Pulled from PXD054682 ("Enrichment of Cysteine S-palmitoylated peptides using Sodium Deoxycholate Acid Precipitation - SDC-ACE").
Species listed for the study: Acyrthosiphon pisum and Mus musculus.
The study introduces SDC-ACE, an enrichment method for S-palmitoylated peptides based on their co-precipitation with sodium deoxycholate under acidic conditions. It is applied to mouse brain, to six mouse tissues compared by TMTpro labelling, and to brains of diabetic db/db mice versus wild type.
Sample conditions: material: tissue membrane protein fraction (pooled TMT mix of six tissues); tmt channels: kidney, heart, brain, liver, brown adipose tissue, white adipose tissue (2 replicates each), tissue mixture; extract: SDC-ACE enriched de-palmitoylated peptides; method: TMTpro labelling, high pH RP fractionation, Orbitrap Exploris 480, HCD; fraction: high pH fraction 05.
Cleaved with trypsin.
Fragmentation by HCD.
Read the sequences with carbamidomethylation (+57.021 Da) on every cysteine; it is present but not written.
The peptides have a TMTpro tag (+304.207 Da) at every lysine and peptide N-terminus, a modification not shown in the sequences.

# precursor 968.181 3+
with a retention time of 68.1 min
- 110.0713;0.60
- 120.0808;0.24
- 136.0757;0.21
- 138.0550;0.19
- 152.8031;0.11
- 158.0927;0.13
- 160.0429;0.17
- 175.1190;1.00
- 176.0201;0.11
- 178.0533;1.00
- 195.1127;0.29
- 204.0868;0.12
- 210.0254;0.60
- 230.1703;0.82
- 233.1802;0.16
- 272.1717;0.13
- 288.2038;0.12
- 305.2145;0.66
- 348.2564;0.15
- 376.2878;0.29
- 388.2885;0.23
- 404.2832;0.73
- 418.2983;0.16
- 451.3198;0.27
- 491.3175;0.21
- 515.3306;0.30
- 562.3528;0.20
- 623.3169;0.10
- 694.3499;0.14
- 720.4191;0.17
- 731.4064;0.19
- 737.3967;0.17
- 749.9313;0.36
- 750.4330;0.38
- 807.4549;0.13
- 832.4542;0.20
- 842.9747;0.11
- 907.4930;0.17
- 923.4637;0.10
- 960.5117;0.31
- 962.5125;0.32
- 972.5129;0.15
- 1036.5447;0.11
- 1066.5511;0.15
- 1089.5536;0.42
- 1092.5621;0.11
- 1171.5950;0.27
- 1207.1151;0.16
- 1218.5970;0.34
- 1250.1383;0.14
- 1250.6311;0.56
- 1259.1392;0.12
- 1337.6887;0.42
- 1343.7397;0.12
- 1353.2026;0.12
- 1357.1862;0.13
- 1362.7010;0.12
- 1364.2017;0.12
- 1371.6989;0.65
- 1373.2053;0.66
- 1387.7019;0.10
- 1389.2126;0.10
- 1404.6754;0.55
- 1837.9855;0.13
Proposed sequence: VSAGTSCVKWEEQTSEQVLR (very strong)
Modified residues: only the fixed ones; Molecular formula: C112[13C]14H206N30[15N]4O41S; Intensity explained: 42%; Bond coverage: 15 of 19; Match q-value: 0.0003; Protein match: Methionyl-tRNA formyltransferase, mitochondrial (Mtfmt, Q9D799); Residues: 239-258; Order taken from the database: G4-T5, C7-V8, S15-E16, Q17-V18
Peak labels:
* 175.1190 = y1
* 404.2832 = b1
* 305.2145 = intact tag
* 1404.6754 = y11
* 1089.5536 = y9
* 750.4330 = b9^2+ 13C
* 749.9313 = b9^2+
* 1218.5970 = y10
* 962.5125 = precursor-NH3^3+
* 960.5117 = y8
* 515.3306 = y4
* 376.2878 = a1
* 491.3175 = b2
* 832.4542 = y7
* 562.3528 = b3
* 731.4064 = y6
* 720.4191 = b5
* 907.4930 = b11^2+
* 1066.5511 = b8
* 1250.1383 = y19^2+
* 158.0927 = y1-NH3
* 807.4549 = b6
* 288.2038 = y2
* 842.9747 = b10^2+